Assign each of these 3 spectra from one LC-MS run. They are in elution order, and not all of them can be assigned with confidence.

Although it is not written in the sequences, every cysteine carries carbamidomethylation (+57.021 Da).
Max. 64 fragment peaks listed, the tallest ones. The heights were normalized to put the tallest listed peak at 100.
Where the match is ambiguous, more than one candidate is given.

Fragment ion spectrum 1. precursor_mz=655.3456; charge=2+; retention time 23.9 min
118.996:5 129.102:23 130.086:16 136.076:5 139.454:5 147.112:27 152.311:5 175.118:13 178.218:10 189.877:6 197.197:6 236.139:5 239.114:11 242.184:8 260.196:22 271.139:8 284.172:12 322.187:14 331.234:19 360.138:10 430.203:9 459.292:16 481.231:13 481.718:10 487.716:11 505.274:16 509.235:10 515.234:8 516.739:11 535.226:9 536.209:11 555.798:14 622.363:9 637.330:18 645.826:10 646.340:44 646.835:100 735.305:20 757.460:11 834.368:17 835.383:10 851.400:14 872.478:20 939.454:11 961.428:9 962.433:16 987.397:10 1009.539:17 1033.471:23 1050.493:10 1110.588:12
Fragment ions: 147.112 is y1 +K | 260.196 is y2 +L | 331.234 is y3 +A | 459.292 is y4 +Q | 757.460 is y7 +QAV | 872.478 is y8 +D | 1009.539 is y9 +H | 505.274 is y9 2+ | 1110.588 is y10 +T | 555.798 is y10 2+ | 851.400 is b8 | 1050.493 is b10 +QA | 129.102 is y1-H2O | 130.086 is y1-NH3 | 242.184 is y2-H2O | 535.226 is b5-H2O | 536.209 is b5-NH3 | 735.305 is b7-NH3 | 834.368 is b8-NH3 | 962.433 is b9-NH3 | 481.231 is b9-H2O 2+ | 481.718 is b9-NH3 2+ | 1033.471 is b10-NH3 | 646.340 is prec-H2O 2+ | 646.835 is prec-NH3 2+ | 239.114 is internal-TH
Match: QATHDQAVQALK
ID confidence: 0.99
Formula: C55H92N18O19
Calculated mass: 1308.6786 Da
Precursor error: -1.5 ppm
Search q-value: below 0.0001
Protein: Beta-2-syntrophin (SNTB2, Q13425)
Protein positions: 173-184
Organism: Homo sapiens

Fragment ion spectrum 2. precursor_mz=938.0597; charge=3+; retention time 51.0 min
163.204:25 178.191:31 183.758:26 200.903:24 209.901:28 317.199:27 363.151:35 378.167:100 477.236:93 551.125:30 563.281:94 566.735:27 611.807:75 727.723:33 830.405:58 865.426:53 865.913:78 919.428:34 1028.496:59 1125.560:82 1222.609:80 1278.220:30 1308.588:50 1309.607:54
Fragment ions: 830.405 is y8 | 1028.496 is y10 +PT | 1125.560 is y11 +P | 563.281 is y11 2+ | 1222.609 is y12 +P | 611.807 is y12 2+
Match: WENEEEEEEEEQPPPTPVSGEEGR
ID confidence: 0.60
Not ruled out: something unlisted, 0.40

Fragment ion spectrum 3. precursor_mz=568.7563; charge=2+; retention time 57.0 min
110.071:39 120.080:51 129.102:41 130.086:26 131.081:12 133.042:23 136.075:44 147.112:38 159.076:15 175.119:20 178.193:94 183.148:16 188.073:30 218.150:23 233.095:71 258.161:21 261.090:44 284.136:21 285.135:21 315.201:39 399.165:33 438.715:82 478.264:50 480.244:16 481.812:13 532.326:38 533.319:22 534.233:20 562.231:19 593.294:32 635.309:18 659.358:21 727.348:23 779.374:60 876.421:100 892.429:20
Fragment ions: 147.112 is y1 +K | 218.150 is y2 +A | 315.201 is y3 +P | 478.264 is y4 +Y | 593.294 is y5 +D | 779.374 is y6 +W | 876.421 is y7 +P | 438.715 is y7 2+ | 261.090 is b2 +ME | 129.102 is y1-H2O | 130.086 is y1-NH3 | 233.095 is a2 | 399.165 is internal-PWD | 562.231 is internal-PWDY | 136.075 is imm(Y)
Match: MEPWDYPAK
ID confidence: 0.99
Formula: C53H73N11O15S
Calculated mass: 1135.5008 Da
Precursor error: -2.4 ppm
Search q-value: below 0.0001
Protein: Small ribosomal subunit protein mS34 (MRPS34, P82930)
Protein positions: 198-206
Organism: Homo sapiens

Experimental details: The sample originates from Homo sapiens. Label-free quantitative proteomics of organelle (mitochondria)-enriched fractions of retinal pigment epithelium from human donor eyes, comparing donors without AMD (Minnesota Grading System stage 1) with donors with early AMD (stage 2). The aim is to find dysregulation of the RPE mitochondrial proteome during the transition from healthy aging to early AMD. Recorded for this sample: material: retinal pigment epithelium, organelle-enriched fraction; clinical group: no AMD (Minnesota Grading System stage 1). Digestion protease: trypsin. What were the spectra measured on? Orbitrap Fusion Lumos.